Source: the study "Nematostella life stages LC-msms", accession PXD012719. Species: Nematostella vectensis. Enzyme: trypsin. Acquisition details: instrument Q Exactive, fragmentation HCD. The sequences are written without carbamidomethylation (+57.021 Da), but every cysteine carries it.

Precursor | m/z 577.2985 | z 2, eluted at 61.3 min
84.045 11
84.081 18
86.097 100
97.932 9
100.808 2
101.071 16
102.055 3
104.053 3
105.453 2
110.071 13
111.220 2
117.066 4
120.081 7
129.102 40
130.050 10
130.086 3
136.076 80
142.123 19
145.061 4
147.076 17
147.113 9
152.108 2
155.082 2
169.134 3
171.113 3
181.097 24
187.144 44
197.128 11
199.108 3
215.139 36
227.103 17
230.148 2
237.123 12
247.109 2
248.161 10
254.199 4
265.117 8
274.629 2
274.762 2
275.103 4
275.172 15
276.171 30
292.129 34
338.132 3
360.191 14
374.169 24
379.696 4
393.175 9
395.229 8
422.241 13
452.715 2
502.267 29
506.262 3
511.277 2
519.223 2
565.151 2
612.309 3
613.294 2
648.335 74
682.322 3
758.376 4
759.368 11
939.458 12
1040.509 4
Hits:
1. ITYQPEFKQ 0.99
Modifications: none; Precursor error: +0.8 ppm; Cleavages seen: 6 of 8; From protein: Vitellogenin (NEMVEDRAFT_v1g205229, A7S177); Species: Nematostella vectensis; Neutral mass: 1152.582 Da; Peptide ends: one end was not made by the enzyme; Stretches of unproven order: Y3-Q4, P5-E6
Matched peaks: 84.045: immonium E-H2O; 84.081: immonium K-NH3; 86.097: immonium L/I; 101.071: immonium Q; 102.055: immonium E; 120.081: immonium F; 130.050: y1-NH3; 136.076: immonium Y; 147.076: y1; 187.144: a2; 197.128: b2-H2O; 199.108: internal PE-CO; 215.139: b2; 227.103: internal PE; 237.123: internal TY-CO; 247.109: internal TY-H2O; 265.117: internal TY; 275.172: y2; 276.171: internal FK; 292.129: internal YQ; 360.191: b3-H2O; 374.169: internal PEF; 379.696: y6-H2O^2+; 393.175: internal TYQ; 422.241: y3; 502.267: internal PEFK; 506.262: b4; 648.335: y5; 758.376: y6-H2O; 759.368: y6-NH3; 939.458: y7; 1040.509: y8